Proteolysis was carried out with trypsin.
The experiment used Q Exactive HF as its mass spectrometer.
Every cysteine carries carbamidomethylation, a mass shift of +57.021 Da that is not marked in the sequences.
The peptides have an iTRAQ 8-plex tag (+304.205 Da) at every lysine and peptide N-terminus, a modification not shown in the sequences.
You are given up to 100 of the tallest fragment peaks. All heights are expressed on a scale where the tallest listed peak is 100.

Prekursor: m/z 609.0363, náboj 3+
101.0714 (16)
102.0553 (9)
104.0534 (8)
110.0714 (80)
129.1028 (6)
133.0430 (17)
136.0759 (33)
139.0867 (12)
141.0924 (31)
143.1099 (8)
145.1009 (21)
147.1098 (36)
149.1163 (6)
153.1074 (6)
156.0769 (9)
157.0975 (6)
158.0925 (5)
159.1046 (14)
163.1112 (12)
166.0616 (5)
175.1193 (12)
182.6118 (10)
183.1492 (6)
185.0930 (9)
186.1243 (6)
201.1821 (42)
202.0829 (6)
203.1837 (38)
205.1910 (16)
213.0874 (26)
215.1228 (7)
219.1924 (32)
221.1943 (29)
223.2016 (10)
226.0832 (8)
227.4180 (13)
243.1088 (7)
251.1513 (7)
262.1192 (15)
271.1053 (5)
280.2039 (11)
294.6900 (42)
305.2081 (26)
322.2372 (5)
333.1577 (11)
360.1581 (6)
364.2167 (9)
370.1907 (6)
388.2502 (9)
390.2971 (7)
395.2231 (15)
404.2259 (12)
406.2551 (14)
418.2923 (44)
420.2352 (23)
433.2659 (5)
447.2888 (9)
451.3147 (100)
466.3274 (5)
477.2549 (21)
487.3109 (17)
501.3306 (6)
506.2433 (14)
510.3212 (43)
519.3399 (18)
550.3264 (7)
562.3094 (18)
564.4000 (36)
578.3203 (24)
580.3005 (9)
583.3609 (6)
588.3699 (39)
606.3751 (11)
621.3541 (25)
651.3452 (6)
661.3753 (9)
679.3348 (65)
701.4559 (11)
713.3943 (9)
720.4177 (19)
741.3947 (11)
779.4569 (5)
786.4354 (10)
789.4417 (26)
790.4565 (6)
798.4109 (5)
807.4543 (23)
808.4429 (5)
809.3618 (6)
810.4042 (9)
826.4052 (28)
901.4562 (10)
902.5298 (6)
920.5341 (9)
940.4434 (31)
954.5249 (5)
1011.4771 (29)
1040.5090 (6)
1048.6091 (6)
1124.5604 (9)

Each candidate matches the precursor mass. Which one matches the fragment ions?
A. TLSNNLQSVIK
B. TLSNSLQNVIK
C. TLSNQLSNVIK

Which one? B, TLSNSLQNVIK.

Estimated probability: 0.99
Fragment annotation: 101.0714 (Q immonium), 406.2551 (b1), 451.3147 (y1), 501.3306 (b2-H2O), 519.3399 (b2), 564.4000 (y2), 588.3699 (b3-H2O), 606.3751 (b3), 720.4177 (b4), 779.4569 (a5), 789.4417 (b5-H2O), 807.4543 (b5), 902.5298 (b6-H2O), 920.5341 (b6), 1048.6091 (b7)
Probable co-eluting peptide: DGMAFNALIHK [z=3] - 679.3348 (b4), 701.4559 (y3), 826.4052 (b5), 940.4434 (b6)